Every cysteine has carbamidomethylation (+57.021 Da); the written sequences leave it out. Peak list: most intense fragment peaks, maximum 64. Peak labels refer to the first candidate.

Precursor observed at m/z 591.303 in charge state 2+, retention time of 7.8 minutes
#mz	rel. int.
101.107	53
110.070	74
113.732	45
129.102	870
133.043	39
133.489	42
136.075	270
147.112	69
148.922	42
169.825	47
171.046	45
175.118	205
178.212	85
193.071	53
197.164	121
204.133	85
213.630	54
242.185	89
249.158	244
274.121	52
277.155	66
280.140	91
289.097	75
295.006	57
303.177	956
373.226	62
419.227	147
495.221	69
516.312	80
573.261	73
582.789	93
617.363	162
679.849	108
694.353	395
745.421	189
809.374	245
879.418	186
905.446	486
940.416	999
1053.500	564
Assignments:
| m/z | ion |
|---|---|
| 175.118 | y1 |
| 303.177 | y2 |
| 694.353 | y5 |
| 809.374 | y6 |
| 940.416 | y7 |
| 1053.500 | y8 |
| 242.185 | b2 |
| 373.226 | b3 |
| 879.418 | b7 |
| 101.107 | a1 |
| 582.789 | parent-NH3++ |
| 249.158 | internal YI-CO |
| 277.155 | internal YI |
| 136.075 | Imm-Y |
Proposed peptide: KLMDYIDQR, probability 99%
Modifications: none | Chemical formula: C51H84N14O16S | Calculated mass: 1180.5910 Da | Intensity explained: 58% | Bond coverage: 6 of 8 | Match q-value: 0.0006 | Stretches of unproven order: Y5-D7

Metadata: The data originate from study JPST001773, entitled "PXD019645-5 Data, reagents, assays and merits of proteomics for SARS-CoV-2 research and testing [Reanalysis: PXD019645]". Cell lysate digested and fractionated offline (about 48 fractions); fractions analysed by LC-MS/MS on an Orbitrap Fusion Lumos, processed with MaxQuant. The digesting enzyme was trypsin. MS instrument: Orbitrap Fusion Lumos.